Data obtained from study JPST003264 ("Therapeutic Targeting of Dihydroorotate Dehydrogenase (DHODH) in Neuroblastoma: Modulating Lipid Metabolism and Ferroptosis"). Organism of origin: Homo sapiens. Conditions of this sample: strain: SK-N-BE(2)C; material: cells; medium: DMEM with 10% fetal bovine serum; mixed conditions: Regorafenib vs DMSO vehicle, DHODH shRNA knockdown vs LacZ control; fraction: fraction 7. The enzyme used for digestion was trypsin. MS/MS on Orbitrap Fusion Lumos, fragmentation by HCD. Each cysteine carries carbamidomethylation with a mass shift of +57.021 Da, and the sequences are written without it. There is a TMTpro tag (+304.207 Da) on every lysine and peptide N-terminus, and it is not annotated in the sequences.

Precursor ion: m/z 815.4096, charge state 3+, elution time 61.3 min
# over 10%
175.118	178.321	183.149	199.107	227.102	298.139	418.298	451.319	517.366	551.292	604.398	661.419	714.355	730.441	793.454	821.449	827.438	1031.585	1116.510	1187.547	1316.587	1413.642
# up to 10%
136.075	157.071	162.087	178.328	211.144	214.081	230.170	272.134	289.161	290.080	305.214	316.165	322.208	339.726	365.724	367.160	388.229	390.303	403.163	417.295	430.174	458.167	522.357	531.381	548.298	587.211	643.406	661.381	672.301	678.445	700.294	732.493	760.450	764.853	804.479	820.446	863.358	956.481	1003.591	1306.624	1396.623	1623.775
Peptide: IVSGCPLPEACELYYVNR - 99%
Mods: only the fixed ones
Elemental formula: C102[13C]7H171N25[15N]2O32S2
Monoisotopic mass: 2443.2200 Da
Precursor mass error: -5.3 ppm
Matched intensity: 77%
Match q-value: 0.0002
From protein: RNA cytidine acetyltransferase (NAT10, Q9H0A0)
Precursor neutral mass: 2443.207 Da
Peak assignments: y1 +R (175.12) | y2 +N (289.16) | y3 +V (388.23) | y4 +Y (551.29) | y5 +Y (714.36) | y6 +L (827.44) | y7 +E (956.48) | y8 +C (1116.51) | y9 +A (1187.55) | y10 +E (1316.59) | y11 +P (1413.64) | y13 +PL (1623.78) | b1 +I (418.30) | b2 +V (517.37) | b3 +S (604.40) | b4 +G (661.42) | b5 +C (821.45) | b7 +PL (1031.59) | y2-NH3 (272.13) | y11-NH3 (1396.62) | b4-H2O (643.41) | a1 (390.30) | a5 (793.45) | a7 (1003.59) | int PL-CO (183.15) | int PE-CO (199.11) | int PL (211.14) | int PE (227.10) | int CE (290.08) | int PEA (298.14) | int CEL (403.16) | int PEAC (458.17) | int PEACE (587.21) | int PEACEL (700.29) | imm. Y (136.08) | cleaved tag (305.21)